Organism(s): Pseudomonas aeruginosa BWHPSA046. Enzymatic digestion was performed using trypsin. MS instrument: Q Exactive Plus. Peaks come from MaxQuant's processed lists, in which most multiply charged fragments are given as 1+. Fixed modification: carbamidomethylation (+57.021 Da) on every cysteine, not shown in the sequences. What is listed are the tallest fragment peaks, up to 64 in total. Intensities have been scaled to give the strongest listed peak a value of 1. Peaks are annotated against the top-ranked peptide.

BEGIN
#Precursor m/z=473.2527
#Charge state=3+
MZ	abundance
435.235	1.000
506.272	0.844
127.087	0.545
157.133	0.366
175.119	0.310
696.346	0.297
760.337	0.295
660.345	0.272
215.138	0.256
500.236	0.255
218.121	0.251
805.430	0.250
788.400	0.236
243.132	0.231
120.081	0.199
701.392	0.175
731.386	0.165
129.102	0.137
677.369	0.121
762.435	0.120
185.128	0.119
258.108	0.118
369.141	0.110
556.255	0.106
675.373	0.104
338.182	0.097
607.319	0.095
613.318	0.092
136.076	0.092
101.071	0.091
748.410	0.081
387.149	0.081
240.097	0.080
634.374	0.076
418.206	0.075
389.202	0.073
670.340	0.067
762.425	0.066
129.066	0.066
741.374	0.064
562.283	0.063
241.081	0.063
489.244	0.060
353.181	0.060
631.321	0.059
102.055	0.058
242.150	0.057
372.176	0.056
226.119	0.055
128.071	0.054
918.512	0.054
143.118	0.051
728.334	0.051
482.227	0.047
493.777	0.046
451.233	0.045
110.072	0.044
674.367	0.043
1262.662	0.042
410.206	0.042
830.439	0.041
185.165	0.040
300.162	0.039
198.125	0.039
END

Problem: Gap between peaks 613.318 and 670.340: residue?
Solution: Gap: 57.022 | Match: glycine (G) | Residue mass: 57.021

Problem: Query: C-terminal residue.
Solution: That is arginine (R).

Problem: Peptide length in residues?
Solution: Residues: 12.

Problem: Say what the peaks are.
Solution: 101.071 Q immonium, 102.055 E immonium, 129.066 int. GA, 136.076 Y immonium, 175.119 y1, 215.138 a2, 218.121 y3 2+, 240.097 int. EQ-H2O, 242.150 int. QL, 243.132 b2, 258.108 int. EQ, 338.182 y2, 369.141 int. EEQ-H2O, 372.176 b3, 387.149 int. EEQ, 418.206 y3-NH3, 435.235 y3, 482.227 b4-H2O, 489.244 y4-NH3, 500.236 b4, 506.272 y4, 613.318 b5, 660.345 y5-NH3, 670.340 b6, 677.369 y5, 731.386 y6-NH3, 741.374 b7, 748.410 y6, 788.400 y7-NH3, 805.430 y7, 918.512 y8

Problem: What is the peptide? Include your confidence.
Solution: IEEQLGAK(+43.01)APYR
Certainty: highly likely